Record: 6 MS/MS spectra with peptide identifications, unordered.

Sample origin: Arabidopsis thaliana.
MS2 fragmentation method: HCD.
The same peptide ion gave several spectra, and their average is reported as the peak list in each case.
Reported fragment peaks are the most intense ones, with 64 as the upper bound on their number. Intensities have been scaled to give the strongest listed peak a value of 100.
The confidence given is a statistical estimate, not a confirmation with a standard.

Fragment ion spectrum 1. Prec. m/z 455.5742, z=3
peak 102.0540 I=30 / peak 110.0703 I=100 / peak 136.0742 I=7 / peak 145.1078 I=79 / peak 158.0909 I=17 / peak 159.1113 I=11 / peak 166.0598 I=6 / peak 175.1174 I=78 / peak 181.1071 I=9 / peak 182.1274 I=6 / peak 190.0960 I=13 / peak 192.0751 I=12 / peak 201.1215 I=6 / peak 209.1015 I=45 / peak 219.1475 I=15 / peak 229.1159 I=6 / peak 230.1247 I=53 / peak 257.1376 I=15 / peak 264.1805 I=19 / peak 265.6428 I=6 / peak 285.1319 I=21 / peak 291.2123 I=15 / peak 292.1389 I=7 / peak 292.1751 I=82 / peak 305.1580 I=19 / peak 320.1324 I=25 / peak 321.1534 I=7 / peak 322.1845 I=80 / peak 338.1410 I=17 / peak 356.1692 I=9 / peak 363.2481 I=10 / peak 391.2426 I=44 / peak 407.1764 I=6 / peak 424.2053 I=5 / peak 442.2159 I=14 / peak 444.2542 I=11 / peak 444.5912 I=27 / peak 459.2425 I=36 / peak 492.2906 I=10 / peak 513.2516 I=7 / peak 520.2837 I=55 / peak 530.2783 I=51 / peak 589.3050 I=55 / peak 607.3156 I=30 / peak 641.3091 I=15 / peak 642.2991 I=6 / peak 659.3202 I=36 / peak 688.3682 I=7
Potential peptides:
1) (+144.10)-FVESVEAHFR 99%
Monoisotopic mass: 1363.7006 Da
Bonds covered: 9 of 9
From protein: Large ribosomal subunit protein uL1c (RPL1, Q9LY66)
Fragment assignments:
peak 102.0540 I=30 (Imm-E) / peak 110.0703 I=100 (Imm-H) / peak 136.0742 I=7 (unknown) / peak 145.1078 I=79 (whole tag) / peak 158.0909 I=17 (y1-NH3) / peak 159.1113 I=11 (unknown) / peak 166.0598 I=6 (unknown) / peak 175.1174 I=78 (y1) / peak 181.1071 I=9 (int. AH-CO) / peak 182.1274 I=6 (unknown) / peak 190.0960 I=13 (unknown) / peak 192.0751 I=12 (unknown) / peak 201.1215 I=6 (int. VE-CO) / peak 209.1015 I=45 (int. AH) / peak 219.1475 I=15 (unknown) / peak 229.1159 I=6 (int. VE) / peak 230.1247 I=53 (y3(2+)) / peak 257.1376 I=15 (int. HF-CO) / peak 264.1805 I=19 (a1) / peak 265.6428 I=6 (y4(2+)) / peak 285.1319 I=21 (int. HF) / peak 291.2123 I=15 (unknown) / peak 292.1389 I=7 (unknown) / peak 292.1751 I=82 (b1) / peak 305.1580 I=19 (y2-NH3) / peak 320.1324 I=25 (int. EAH-H2O) / peak 321.1534 I=7 (unknown) / peak 322.1845 I=80 (y2) / peak 338.1410 I=17 (int. EAH) / peak 356.1692 I=9 (int. AHF) / peak 363.2481 I=10 (a2) / peak 391.2426 I=44 (b2) / peak 407.1764 I=6 (unknown) / peak 424.2053 I=5 (unknown) / peak 442.2159 I=14 (y3-NH3) / peak 444.2542 I=11 (unknown) / peak 444.5912 I=27 (unknown) / peak 459.2425 I=36 (y3) / peak 492.2906 I=10 (a3) / peak 513.2516 I=7 (y4-NH3) / peak 520.2837 I=55 (b3) / peak 530.2783 I=51 (y4) / peak 589.3050 I=55 (b4-H2O) / peak 607.3156 I=30 (b4) / peak 641.3091 I=15 (y5-H2O) / peak 642.2991 I=6 (y5-NH3) / peak 659.3202 I=36 (y5) / peak 688.3682 I=7 (b5-H2O)

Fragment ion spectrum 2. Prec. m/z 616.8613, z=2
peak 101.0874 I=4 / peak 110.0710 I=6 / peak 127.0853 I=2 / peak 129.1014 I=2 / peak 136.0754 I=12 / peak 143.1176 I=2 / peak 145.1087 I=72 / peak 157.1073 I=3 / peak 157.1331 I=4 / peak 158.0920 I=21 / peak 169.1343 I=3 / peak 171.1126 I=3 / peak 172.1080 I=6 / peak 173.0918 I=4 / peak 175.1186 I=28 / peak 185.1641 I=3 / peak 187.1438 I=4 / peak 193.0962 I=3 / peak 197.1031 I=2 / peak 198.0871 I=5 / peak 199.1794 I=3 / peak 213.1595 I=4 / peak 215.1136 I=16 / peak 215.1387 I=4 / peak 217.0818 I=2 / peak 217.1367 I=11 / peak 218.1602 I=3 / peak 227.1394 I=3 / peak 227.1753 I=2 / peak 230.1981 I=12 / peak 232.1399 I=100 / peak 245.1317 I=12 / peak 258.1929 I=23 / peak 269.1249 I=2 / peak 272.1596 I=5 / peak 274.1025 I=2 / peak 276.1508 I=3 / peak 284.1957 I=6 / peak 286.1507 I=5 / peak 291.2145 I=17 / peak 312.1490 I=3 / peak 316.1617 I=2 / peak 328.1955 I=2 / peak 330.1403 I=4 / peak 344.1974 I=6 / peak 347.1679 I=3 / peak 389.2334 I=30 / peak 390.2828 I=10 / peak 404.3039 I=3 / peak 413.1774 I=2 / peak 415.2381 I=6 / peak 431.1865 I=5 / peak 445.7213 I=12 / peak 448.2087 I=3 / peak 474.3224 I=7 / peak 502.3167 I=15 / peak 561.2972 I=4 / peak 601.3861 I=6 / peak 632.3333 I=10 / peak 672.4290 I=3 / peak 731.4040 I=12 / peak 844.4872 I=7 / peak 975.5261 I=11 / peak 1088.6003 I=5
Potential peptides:
1) (+144.10)-IMIVAITDGR 99%
Monoisotopic mass: 1231.7080 Da
Bonds covered: 8 of 9
From protein: Magnesium-chelatase subunit ChlD, chloroplastic (CHLD, Q9SJE1)
Fragment assignments:
peak 101.0874 I=4 (unknown) / peak 110.0710 I=6 (unknown) / peak 127.0853 I=2 (unknown) / peak 129.1014 I=2 (unknown) / peak 136.0754 I=12 (unknown) / peak 143.1176 I=2 (int. VA-CO) / peak 145.1087 I=72 (whole tag) / peak 157.1073 I=3 (y1-H2O) / peak 157.1331 I=4 (unknown) / peak 158.0920 I=21 (y1-NH3) / peak 169.1343 I=3 (unknown) / peak 171.1126 I=3 (int. VA) / peak 172.1080 I=6 (unknown) / peak 173.0918 I=4 (unknown) / peak 175.1186 I=28 (y1) / peak 185.1641 I=3 (int. IV-CO) / peak 187.1438 I=4 (int. IT-CO) / peak 193.0962 I=3 (unknown) / peak 197.1031 I=2 (unknown) / peak 198.0871 I=5 (unknown) / peak 199.1794 I=3 (unknown) / peak 213.1595 I=4 (int. IV) / peak 215.1136 I=16 (y2-NH3) / peak 215.1387 I=4 (int. IT) / peak 217.0818 I=2 (int. TD) / peak 217.1367 I=11 (int. MI-CO) / peak 218.1602 I=3 (unknown) / peak 227.1394 I=3 (unknown) / peak 227.1753 I=2 (unknown) / peak 230.1981 I=12 (a1) / peak 232.1399 I=100 (y2) / peak 245.1317 I=12 (int. MI) / peak 258.1929 I=23 (b1) / peak 269.1249 I=2 (unknown) / peak 272.1596 I=5 (unknown) / peak 274.1025 I=2 (int. TDG) / peak 276.1508 I=3 (unknown) / peak 284.1957 I=6 (int. IVA) / peak 286.1507 I=5 (unknown) / peak 291.2145 I=17 (unknown) / peak 312.1490 I=3 (unknown) / peak 316.1617 I=2 (unknown) / peak 328.1955 I=2 (unknown) / peak 330.1403 I=4 (y3-NH3) / peak 344.1974 I=6 (int. MIV) / peak 347.1679 I=3 (y3) / peak 389.2334 I=30 (b2) / peak 390.2828 I=10 (unknown) / peak 404.3039 I=3 (unknown) / peak 413.1774 I=2 (unknown) / peak 415.2381 I=6 (int. MIVA) / peak 431.1865 I=5 (y4-NH3) / peak 445.7213 I=12 (unknown) / peak 448.2087 I=3 (unknown) / peak 474.3224 I=7 (a3) / peak 502.3167 I=15 (b3) / peak 561.2972 I=4 (y5) / peak 601.3861 I=6 (b4) / peak 632.3333 I=10 (y6) / peak 672.4290 I=3 (b5) / peak 731.4040 I=12 (y7) / peak 844.4872 I=7 (y8) / peak 975.5261 I=11 (y9) / peak 1088.6003 I=5 (unknown)

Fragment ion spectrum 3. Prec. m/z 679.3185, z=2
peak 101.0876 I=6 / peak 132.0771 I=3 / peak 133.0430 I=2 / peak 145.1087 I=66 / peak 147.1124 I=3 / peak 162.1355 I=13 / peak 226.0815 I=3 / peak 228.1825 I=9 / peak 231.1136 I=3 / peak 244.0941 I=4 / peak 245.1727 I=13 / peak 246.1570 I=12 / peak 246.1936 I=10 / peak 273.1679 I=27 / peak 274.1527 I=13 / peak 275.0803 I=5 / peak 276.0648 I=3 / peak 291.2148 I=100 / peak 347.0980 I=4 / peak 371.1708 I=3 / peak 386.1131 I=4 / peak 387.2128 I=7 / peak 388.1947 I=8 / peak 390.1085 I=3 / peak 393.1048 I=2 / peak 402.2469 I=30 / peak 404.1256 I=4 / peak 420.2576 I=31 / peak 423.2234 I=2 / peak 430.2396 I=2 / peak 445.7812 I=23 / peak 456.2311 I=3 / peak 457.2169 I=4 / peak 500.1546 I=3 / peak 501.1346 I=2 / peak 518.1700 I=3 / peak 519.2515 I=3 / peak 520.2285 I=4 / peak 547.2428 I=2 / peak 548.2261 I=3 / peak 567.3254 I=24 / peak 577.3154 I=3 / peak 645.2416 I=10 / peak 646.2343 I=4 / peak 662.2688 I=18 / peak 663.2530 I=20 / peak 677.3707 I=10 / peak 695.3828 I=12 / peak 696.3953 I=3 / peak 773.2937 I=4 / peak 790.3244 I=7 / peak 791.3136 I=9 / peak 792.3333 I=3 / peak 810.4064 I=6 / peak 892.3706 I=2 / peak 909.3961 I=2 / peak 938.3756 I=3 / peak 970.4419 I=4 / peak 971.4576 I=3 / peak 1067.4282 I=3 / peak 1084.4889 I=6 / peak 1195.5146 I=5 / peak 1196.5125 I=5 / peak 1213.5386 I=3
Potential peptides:
1) (+144.10)-Q(+0.98)NC(+57.02)DQFEK(+144.10) 95%
2) (+144.10)-QN(+0.98)C(+57.02)DQFEK(+144.10) 5%
Monoisotopic mass: 1356.6224 Da
Bonds covered: 7 of 7
Fragment assignments (top candidate):
peak 101.0876 I=6 (unknown) / peak 132.0771 I=3 (unknown) / peak 133.0430 I=2 (Imm-C(cam)) / peak 145.1087 I=66 (whole tag) / peak 147.1124 I=3 (unknown) / peak 162.1355 I=13 (unknown) / peak 226.0815 I=3 (unknown) / peak 228.1825 I=9 (unknown) / peak 231.1136 I=3 (unknown) / peak 244.0941 I=4 (int. DQ) / peak 245.1727 I=13 (unknown) / peak 246.1570 I=12 (a1) / peak 246.1936 I=10 (unknown) / peak 273.1679 I=27 (unknown) / peak 274.1527 I=13 (b1) / peak 275.0803 I=5 (int. NC(+57.02)) / peak 276.0648 I=3 (int. C(+57.02)D) / peak 291.2148 I=100 (y1) / peak 347.0980 I=4 (unknown) / peak 371.1708 I=3 (b2-NH3) / peak 386.1131 I=4 (unknown) / peak 387.2128 I=7 (unknown) / peak 388.1947 I=8 (b2) / peak 390.1085 I=3 (int. NC(+57.02)D) / peak 393.1048 I=2 (unknown) / peak 402.2469 I=30 (y2-H2O) / peak 404.1256 I=4 (int. C(+57.02)DQ) / peak 420.2576 I=31 (y2) / peak 423.2234 I=2 (unknown) / peak 430.2396 I=2 (unknown) / peak 445.7812 I=23 (unknown) / peak 456.2311 I=3 (unknown) / peak 457.2169 I=4 (unknown) / peak 500.1546 I=3 (unknown) / peak 501.1346 I=2 (unknown) / peak 518.1700 I=3 (int. NC(+57.02)DQ) / peak 519.2515 I=3 (unknown) / peak 520.2285 I=4 (a3) / peak 547.2428 I=2 (unknown) / peak 548.2261 I=3 (b3) / peak 567.3254 I=24 (y3) / peak 577.3154 I=3 (unknown) / peak 645.2416 I=10 (b4-H2O) / peak 646.2343 I=4 (b4-H2O M+1) / peak 662.2688 I=18 (unknown) / peak 663.2530 I=20 (b4) / peak 677.3707 I=10 (y4-H2O) / peak 695.3828 I=12 (y4) / peak 696.3953 I=3 (y4 M+1) / peak 773.2937 I=4 (b5-H2O) / peak 790.3244 I=7 (unknown) / peak 791.3136 I=9 (b5) / peak 792.3333 I=3 (unknown) / peak 810.4064 I=6 (y5) / peak 892.3706 I=2 (unknown) / peak 909.3961 I=2 (unknown) / peak 938.3756 I=3 (b6) / peak 970.4419 I=4 (y6) / peak 971.4576 I=3 (y6 M+1) / peak 1067.4282 I=3 (b7) / peak 1084.4889 I=6 (y7) / peak 1195.5146 I=5 (unknown) / peak 1196.5125 I=5 (unknown) / peak 1213.5386 I=3 (unknown)

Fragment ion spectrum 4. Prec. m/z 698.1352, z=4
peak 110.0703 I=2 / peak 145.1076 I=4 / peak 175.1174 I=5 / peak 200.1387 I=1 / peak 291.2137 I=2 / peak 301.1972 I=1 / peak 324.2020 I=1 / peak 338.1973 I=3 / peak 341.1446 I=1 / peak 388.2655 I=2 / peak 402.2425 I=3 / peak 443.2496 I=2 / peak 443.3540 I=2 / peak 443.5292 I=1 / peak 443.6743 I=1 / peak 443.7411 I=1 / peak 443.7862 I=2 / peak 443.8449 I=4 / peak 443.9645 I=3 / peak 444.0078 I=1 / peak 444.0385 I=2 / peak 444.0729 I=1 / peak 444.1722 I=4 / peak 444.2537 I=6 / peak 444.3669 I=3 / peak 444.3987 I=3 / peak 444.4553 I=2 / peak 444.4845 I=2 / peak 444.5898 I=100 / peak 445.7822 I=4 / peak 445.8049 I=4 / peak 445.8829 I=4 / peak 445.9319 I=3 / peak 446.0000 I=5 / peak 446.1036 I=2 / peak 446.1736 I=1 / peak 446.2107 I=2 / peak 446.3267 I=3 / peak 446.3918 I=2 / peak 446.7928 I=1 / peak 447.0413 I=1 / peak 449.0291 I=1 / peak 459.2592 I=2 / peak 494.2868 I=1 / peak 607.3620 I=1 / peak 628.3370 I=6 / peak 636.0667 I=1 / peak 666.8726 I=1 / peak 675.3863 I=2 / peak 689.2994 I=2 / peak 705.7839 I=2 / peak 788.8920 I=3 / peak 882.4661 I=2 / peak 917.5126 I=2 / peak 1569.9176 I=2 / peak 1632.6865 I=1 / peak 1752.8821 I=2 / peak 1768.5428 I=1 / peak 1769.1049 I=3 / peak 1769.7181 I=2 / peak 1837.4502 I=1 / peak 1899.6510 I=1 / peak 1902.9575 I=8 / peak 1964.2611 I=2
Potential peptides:
1) (+144.10)-EK(+144.10)EIEMQREDLLSK(+144.10)PENIR 90%
Monoisotopic mass: 2788.5118 Da
Bonds covered: 7 of 18
From protein: Polyprotein of EF-Ts, chloroplastic (PETs, Q9SZD6)
Fragment assignments:
peak 110.0703 I=2 (unknown) / peak 145.1076 I=4 (whole tag) / peak 175.1174 I=5 (y1) / peak 200.1387 I=1 (unknown) / peak 291.2137 I=2 (unknown) / peak 301.1972 I=1 (unknown) / peak 324.2020 I=1 (unknown) / peak 338.1973 I=3 (b3(2+)) / peak 341.1446 I=1 (unknown) / peak 388.2655 I=2 (unknown) / peak 402.2425 I=3 (y3) / peak 443.2496 I=2 (unknown) / peak 443.3540 I=2 (unknown) / peak 443.5292 I=1 (unknown) / peak 443.6743 I=1 (unknown) / peak 443.7411 I=1 (unknown) / peak 443.7862 I=2 (unknown) / peak 443.8449 I=4 (unknown) / peak 443.9645 I=3 (unknown) / peak 444.0078 I=1 (unknown) / peak 444.0385 I=2 (unknown) / peak 444.0729 I=1 (unknown) / peak 444.1722 I=4 (unknown) / peak 444.2537 I=6 (unknown) / peak 444.3669 I=3 (unknown) / peak 444.3987 I=3 (unknown) / peak 444.4553 I=2 (unknown) / peak 444.4845 I=2 (unknown) / peak 444.5898 I=100 (unknown) / peak 445.7822 I=4 (unknown) / peak 445.8049 I=4 (unknown) / peak 445.8829 I=4 (unknown) / peak 445.9319 I=3 (unknown) / peak 446.0000 I=5 (unknown) / peak 446.1036 I=2 (unknown) / peak 446.1736 I=1 (unknown) / peak 446.2107 I=2 (unknown) / peak 446.3267 I=3 (unknown) / peak 446.3918 I=2 (unknown) / peak 446.7928 I=1 (unknown) / peak 447.0413 I=1 (unknown) / peak 449.0291 I=1 (unknown) / peak 459.2592 I=2 (b5(2+)) / peak 494.2868 I=1 (y7(2+)) / peak 607.3620 I=1 (unknown) / peak 628.3370 I=6 (y5) / peak 636.0667 I=1 (unknown) / peak 666.8726 I=1 (unknown) / peak 675.3863 I=2 (b3) / peak 689.2994 I=2 (unknown) / peak 705.7839 I=2 (unknown) / peak 788.8920 I=3 (b10(2+)) / peak 882.4661 I=2 (unknown) / peak 917.5126 I=2 (b5) / peak 1569.9176 I=2 (unknown) / peak 1632.6865 I=1 (unknown) / peak 1752.8821 I=2 (unknown) / peak 1768.5428 I=1 (unknown) / peak 1769.1049 I=3 (unknown) / peak 1769.7181 I=2 (unknown) / peak 1837.4502 I=1 (unknown) / peak 1899.6510 I=1 (unknown) / peak 1902.9575 I=8 (unknown) / peak 1964.2611 I=2 (unknown)

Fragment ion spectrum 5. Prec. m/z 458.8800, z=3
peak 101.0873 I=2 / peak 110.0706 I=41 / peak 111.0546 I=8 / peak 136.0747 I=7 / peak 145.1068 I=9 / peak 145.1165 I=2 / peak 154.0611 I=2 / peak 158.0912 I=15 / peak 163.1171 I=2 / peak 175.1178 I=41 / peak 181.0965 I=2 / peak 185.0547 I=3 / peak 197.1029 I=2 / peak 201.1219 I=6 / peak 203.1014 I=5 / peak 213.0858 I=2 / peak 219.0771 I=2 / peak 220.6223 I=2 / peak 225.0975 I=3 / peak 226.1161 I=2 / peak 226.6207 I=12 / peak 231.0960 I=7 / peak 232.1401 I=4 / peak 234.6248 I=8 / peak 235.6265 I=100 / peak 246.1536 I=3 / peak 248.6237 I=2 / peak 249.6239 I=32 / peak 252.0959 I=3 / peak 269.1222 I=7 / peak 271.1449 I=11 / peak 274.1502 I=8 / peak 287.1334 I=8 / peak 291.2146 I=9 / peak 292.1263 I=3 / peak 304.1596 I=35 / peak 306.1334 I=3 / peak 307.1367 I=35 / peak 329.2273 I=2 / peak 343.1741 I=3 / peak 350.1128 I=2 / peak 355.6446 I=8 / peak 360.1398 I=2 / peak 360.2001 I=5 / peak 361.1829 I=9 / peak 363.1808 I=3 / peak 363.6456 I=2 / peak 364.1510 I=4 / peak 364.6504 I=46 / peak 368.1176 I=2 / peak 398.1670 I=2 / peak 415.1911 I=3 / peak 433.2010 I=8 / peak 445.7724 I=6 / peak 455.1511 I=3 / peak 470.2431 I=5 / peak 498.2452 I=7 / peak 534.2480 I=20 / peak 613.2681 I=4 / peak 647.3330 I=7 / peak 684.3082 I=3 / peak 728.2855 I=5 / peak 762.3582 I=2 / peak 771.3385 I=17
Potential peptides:
1) (+144.10)-ESHDDITEER 99%
Monoisotopic mass: 1373.6181 Da
Bonds covered: 9 of 9
From protein: Photosystem I P700 chlorophyll a apoprotein A2 (psaB, P56767)
Fragment assignments:
peak 101.0873 I=2 (unknown) / peak 110.0706 I=41 (Imm-H) / peak 111.0546 I=8 (unknown) / peak 136.0747 I=7 (unknown) / peak 145.1068 I=9 (whole tag) / peak 145.1165 I=2 (unknown) / peak 154.0611 I=2 (unknown) / peak 158.0912 I=15 (y1-NH3) / peak 163.1171 I=2 (unknown) / peak 175.1178 I=41 (y1) / peak 181.0965 I=2 (unknown) / peak 185.0547 I=3 (unknown) / peak 197.1029 I=2 (int. SH-CO) / peak 201.1219 I=6 (unknown) / peak 203.1014 I=5 (int. TE-CO) / peak 213.0858 I=2 (int. TE-H2O) / peak 219.0771 I=2 (unknown) / peak 220.6223 I=2 (unknown) / peak 225.0975 I=3 (int. SH) / peak 226.1161 I=2 (unknown) / peak 226.6207 I=12 (unknown) / peak 231.0960 I=7 (int. TE) / peak 232.1401 I=4 (unknown) / peak 234.6248 I=8 (unknown) / peak 235.6265 I=100 (unknown) / peak 246.1536 I=3 (a1) / peak 248.6237 I=2 (unknown) / peak 249.6239 I=32 (b3(2+)) / peak 252.0959 I=3 (unknown) / peak 269.1222 I=7 (unknown) / peak 271.1449 I=11 (unknown) / peak 274.1502 I=8 (b1) / peak 287.1334 I=8 (y2-NH3) / peak 291.2146 I=9 (unknown) / peak 292.1263 I=3 (unknown) / peak 304.1596 I=35 (y2) / peak 306.1334 I=3 (unknown) / peak 307.1367 I=35 (b4(2+)) / peak 329.2273 I=2 (unknown) / peak 343.1741 I=3 (b2-H2O) / peak 350.1128 I=2 (unknown) / peak 355.6446 I=8 (b5-H2O(2+)) / peak 360.1398 I=2 (int. TEE) / peak 360.2001 I=5 (unknown) / peak 361.1829 I=9 (b2) / peak 363.1808 I=3 (unknown) / peak 363.6456 I=2 (unknown) / peak 364.1510 I=4 (unknown) / peak 364.6504 I=46 (b5(2+)) / peak 368.1176 I=2 (int. HDD) / peak 398.1670 I=2 (unknown) / peak 415.1911 I=3 (y3-H2O) / peak 433.2010 I=8 (y3) / peak 445.7724 I=6 (unknown) / peak 455.1511 I=3 (int. SHDD) / peak 470.2431 I=5 (a3) / peak 498.2452 I=7 (b3) / peak 534.2480 I=20 (y4) / peak 613.2681 I=4 (b4) / peak 647.3330 I=7 (y5) / peak 684.3082 I=3 (unknown) / peak 728.2855 I=5 (b5) / peak 762.3582 I=2 (y6) / peak 771.3385 I=17 (unknown)

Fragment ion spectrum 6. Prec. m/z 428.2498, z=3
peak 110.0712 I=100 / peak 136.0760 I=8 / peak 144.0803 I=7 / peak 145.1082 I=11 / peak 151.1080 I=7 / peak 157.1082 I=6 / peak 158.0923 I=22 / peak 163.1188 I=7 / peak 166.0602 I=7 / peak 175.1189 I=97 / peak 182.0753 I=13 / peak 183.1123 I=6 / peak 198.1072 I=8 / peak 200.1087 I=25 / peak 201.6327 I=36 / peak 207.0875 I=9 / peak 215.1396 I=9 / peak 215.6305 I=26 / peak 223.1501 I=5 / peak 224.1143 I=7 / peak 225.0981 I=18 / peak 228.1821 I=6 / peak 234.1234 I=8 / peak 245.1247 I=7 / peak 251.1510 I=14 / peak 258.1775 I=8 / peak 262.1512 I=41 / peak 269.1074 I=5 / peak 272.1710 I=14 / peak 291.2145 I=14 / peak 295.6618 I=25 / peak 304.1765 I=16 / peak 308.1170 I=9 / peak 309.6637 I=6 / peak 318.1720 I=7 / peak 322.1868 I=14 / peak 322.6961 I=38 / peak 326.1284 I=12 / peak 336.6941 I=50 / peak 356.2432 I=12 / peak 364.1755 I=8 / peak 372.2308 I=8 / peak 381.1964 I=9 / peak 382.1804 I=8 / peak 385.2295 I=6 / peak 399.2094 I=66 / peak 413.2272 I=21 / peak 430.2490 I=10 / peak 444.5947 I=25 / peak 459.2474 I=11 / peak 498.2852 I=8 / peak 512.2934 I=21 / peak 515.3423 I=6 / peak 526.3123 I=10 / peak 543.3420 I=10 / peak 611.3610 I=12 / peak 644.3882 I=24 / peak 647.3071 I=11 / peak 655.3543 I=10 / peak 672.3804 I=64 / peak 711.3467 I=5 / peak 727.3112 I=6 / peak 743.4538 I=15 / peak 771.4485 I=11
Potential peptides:
1) (+144.10)-RELEVIHSR 99%
Monoisotopic mass: 1281.7275 Da
Bonds covered: 8 of 8
Fragment assignments:
peak 110.0712 I=100 (Imm-H) / peak 136.0760 I=8 (unknown) / peak 144.0803 I=7 (unknown) / peak 145.1082 I=11 (whole tag) / peak 151.1080 I=7 (b1(2+)) / peak 157.1082 I=6 (y1-H2O) / peak 158.0923 I=22 (y1-NH3) / peak 163.1188 I=7 (unknown) / peak 166.0602 I=7 (unknown) / peak 175.1189 I=97 (y1) / peak 182.0753 I=13 (unknown) / peak 183.1123 I=6 (unknown) / peak 198.1072 I=8 (unknown) / peak 200.1087 I=25 (y3(2+)) / peak 201.6327 I=36 (unknown) / peak 207.0875 I=9 (int. HS-H2O) / peak 215.1396 I=9 (unknown) / peak 215.6305 I=26 (b2(2+)) / peak 223.1501 I=5 (unknown) / peak 224.1143 I=7 (unknown) / peak 225.0981 I=18 (int. HS) / peak 228.1821 I=6 (unknown) / peak 234.1234 I=8 (unknown) / peak 245.1247 I=7 (y2-NH3) / peak 251.1510 I=14 (int. IH) / peak 258.1775 I=8 (unknown) / peak 262.1512 I=41 (y2) / peak 269.1074 I=5 (unknown) / peak 272.1710 I=14 (b3(2+)) / peak 291.2145 I=14 (unknown) / peak 295.6618 I=25 (unknown) / peak 304.1765 I=16 (unknown) / peak 308.1170 I=9 (unknown) / peak 309.6637 I=6 (unknown) / peak 318.1720 I=7 (unknown) / peak 322.1868 I=14 (unknown) / peak 322.6961 I=38 (unknown) / peak 326.1284 I=12 (unknown) / peak 336.6941 I=50 (b4(2+)) / peak 356.2432 I=12 (unknown) / peak 364.1755 I=8 (unknown) / peak 372.2308 I=8 (unknown) / peak 381.1964 I=9 (y3-H2O) / peak 382.1804 I=8 (y3-NH3) / peak 385.2295 I=6 (unknown) / peak 399.2094 I=66 (y3) / peak 413.2272 I=21 (b2-NH3) / peak 430.2490 I=10 (b2) / peak 444.5947 I=25 (unknown) / peak 459.2474 I=11 (unknown) / peak 498.2852 I=8 (unknown) / peak 512.2934 I=21 (y4) / peak 515.3423 I=6 (a3) / peak 526.3123 I=10 (b3-NH3) / peak 543.3420 I=10 (b3) / peak 611.3610 I=12 (y5) / peak 644.3882 I=24 (a4) / peak 647.3071 I=11 (unknown) / peak 655.3543 I=10 (b4-NH3) / peak 672.3804 I=64 (b4) / peak 711.3467 I=5 (unknown) / peak 727.3112 I=6 (unknown) / peak 743.4538 I=15 (a5) / peak 771.4485 I=11 (b5)